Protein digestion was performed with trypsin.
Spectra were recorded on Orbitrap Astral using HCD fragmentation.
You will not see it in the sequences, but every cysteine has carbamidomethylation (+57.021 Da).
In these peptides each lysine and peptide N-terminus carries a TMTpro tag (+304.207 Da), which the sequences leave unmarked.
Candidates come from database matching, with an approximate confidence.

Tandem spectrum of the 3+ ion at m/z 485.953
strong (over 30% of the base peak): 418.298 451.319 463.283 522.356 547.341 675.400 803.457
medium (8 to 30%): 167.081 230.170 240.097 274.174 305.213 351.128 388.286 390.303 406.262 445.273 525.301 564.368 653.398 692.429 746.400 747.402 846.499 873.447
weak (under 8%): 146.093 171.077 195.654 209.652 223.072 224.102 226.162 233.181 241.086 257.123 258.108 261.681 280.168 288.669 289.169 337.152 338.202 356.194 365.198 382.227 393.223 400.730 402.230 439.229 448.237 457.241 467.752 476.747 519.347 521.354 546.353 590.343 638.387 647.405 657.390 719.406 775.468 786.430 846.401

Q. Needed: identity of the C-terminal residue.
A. Lysine, written K.

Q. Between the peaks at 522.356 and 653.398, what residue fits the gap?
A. Subtraction gives 131.042, which matches the residue mass of methionine (M) (131.040).

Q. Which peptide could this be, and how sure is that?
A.
#1 LEQQMAK | 0.99

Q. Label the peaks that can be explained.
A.
- y1++, 226.162
- int(EQ-H2O), 240.097
- int(QQ), 257.123
- int(EQ), 258.108
- y2++, 261.681
- intact tag, 305.213
- a1, 390.303
- b1, 418.298
- y1, 451.319
- a2, 519.347
- y2, 522.356
- b2, 547.341
- a3, 647.405
- y3, 653.398
- b3-H2O, 657.390
- b3, 675.400
- b4-NH3, 786.430
- b4, 803.457

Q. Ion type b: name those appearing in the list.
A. b1, b2, b3 and b4.

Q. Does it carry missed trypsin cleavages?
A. No, none.

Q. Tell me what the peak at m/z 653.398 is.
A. The identity of the m/z 653.398 peak is y3: the last 3 residues (MAK), charge 1+.